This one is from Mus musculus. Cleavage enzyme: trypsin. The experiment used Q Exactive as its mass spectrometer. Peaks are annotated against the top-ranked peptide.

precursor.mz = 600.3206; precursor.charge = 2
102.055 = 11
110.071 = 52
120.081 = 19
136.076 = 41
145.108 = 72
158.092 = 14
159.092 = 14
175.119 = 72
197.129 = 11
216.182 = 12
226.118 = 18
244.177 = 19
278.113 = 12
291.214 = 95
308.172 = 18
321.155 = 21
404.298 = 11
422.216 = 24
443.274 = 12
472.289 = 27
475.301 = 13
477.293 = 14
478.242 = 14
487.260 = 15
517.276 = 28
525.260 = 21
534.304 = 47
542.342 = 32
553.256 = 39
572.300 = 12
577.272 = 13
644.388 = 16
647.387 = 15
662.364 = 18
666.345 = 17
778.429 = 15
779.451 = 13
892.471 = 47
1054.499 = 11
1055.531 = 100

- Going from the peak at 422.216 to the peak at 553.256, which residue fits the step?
  A gap of 131.040 fits methionine (M), residue mass 131.040.

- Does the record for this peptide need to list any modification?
  Yes, modified as follows: an iTRAQ 4-plex tag on the N-terminus.

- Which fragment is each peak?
  y1 at 175.119, y4 at 534.304, y5 at 647.387, y6 at 778.429, y7 at 892.471, b1 at 308.172, b2 at 422.216, b3 at 553.256, b4 at 666.345, y1-NH3 at 158.092, y2-NH3 at 321.155, y4-NH3 at 517.276, a3 at 525.260, imm(Y) at 136.076, intact tag at 145.108

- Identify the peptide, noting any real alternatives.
  [iTRAQ4plex]-YNMIPVYR 0.99

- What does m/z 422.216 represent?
  The peak at m/z 422.216 belongs to b2, i.e. the first 2 residues (YN), charge 1+.